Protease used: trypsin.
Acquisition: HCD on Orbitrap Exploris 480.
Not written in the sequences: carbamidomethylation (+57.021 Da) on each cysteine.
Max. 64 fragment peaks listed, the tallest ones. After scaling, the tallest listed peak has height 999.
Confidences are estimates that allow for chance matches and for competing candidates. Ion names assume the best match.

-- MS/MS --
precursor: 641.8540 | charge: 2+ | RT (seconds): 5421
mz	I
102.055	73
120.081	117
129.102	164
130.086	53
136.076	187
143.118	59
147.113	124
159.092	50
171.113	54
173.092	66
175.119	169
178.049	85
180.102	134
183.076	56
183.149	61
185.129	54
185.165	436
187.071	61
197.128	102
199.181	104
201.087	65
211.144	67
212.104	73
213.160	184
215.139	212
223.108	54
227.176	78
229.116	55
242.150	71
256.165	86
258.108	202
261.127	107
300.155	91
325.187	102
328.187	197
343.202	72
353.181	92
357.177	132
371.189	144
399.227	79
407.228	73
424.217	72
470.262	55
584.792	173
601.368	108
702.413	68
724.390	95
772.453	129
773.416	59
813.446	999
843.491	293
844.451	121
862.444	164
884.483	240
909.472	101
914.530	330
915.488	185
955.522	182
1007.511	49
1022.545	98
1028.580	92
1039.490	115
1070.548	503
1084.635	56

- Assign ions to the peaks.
  175.119: y_1+; 185.165: a_2+; 213.160: b_2+; 258.108: int. DAA; 300.155: int. LDA; 328.187: b_3+; 399.227: b_4+; 407.228: y_7++; 470.262: b_5+; 601.368: y_5+; 813.446: y_7+; 884.483: y_8+; 955.522: y_9+; 1070.548: y_10+

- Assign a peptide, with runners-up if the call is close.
  VLDAAPDLDVVR
P(correct): 99%
Next best: nothing close

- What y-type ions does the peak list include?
  y1, y5, y7, y8, y9 and y10.

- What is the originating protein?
  Methylglyoxal synthase (mgsA, Q1MMY0, Rhizobium johnstonii), residues 45 to 56 (not unique: other genes encoding it, 1).

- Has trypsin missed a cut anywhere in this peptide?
  It has none.